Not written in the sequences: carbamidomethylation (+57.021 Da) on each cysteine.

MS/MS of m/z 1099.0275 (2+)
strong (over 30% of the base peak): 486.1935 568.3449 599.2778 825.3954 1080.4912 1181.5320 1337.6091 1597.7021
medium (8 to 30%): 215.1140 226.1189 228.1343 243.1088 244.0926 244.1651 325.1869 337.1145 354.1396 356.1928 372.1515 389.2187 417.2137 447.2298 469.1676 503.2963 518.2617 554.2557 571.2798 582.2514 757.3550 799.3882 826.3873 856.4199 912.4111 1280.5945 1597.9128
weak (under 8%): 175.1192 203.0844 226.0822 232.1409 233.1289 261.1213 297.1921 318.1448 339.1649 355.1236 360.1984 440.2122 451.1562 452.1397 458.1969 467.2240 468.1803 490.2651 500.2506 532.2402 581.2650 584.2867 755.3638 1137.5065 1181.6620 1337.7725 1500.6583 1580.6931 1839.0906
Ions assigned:
- y1, 175.12
- y2-NH3, 215.11
- b2-H2O, 226.08
- y2, 232.14
- b2, 244.09
- int(PYG), 318.14
- int(NLP), 325.19
- b3-H2O, 354.14
- b3-NH3, 355.12
- int(QNL), 356.19
- y3, 360.20
- b3, 372.15
- int(PYGV), 417.21
- int(PASPS), 440.21
- y4, 447.23
- a4, 458.20
- b4-H2O, 468.18
- b4-NH3, 469.17
- b4, 486.19
- int(PYGVT), 518.26
- a5, 571.28
- b5-H2O, 581.27
- b5-NH3, 582.25
- y5, 584.29
- b5, 599.28
- y16++, 799.39
- y8, 825.40
Leading candidate: DQQNLPYGVTPASPSGHSQGR selected as M+1
Reliability: 90%
Next best: none
Mods: none
Elemental formula: C92H142N30O33
Matched intensity: 40%
Taxon: Homo sapiens
Neutral mass: 2196.040 Da (M+1 peak)
Order taken from the database: D1-Q2, P6-S13, P14-G16

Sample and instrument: Sample: Homo sapiens. Experimental condition: clinical group: histologically normal; time: adult; material: CD8+ T cells; extract: basic reversed-phase peptide fractionation; method: basic reversed-phase fractionation, LTQ Orbitrap Elite; fraction: 03. The digesting enzyme was trypsin. For these spectra the fragmentation method was HCD.